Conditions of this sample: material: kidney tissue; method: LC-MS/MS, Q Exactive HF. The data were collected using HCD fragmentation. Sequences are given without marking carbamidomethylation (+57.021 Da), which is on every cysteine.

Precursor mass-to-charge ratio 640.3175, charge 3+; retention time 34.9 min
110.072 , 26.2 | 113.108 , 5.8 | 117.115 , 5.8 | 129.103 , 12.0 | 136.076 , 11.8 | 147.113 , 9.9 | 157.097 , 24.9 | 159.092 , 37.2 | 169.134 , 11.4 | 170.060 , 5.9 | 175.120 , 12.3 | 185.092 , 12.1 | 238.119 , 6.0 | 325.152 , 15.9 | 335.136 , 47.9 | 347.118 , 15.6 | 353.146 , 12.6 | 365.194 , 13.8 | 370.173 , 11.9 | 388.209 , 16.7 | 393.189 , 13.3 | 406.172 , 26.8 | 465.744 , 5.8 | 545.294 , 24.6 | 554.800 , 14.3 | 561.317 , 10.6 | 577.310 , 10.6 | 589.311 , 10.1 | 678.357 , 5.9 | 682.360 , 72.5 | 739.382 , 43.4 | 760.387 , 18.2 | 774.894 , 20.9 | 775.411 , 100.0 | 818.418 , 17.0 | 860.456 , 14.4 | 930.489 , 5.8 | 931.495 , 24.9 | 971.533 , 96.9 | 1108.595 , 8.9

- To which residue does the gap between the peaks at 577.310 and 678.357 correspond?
  Between the peaks lies a gap of 101.047, matching threonine (T), for which the residue mass is 101.048.

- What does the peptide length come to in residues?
  The peptide is 19 residues long.

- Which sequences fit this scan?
  EGPSANPSAHPVPTYAPAR, 99%

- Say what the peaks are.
  y1: 175.120
y5: 577.310
y6: 678.357
y7: 775.411
y7++: 388.209
y9: 971.533
y10: 1108.595
y10++: 554.800
y13++: 682.360
y14++: 739.382
y15++: 774.894
y16++: 818.418
b4-H2O: 353.146
internal-PS-CO: 157.097
internal-PS: 185.092
internal-PSAN: 370.173
internal-PSAH: 393.189
internal-PSAHPV: 589.311
Imm-H: 110.072
Imm-Y: 136.076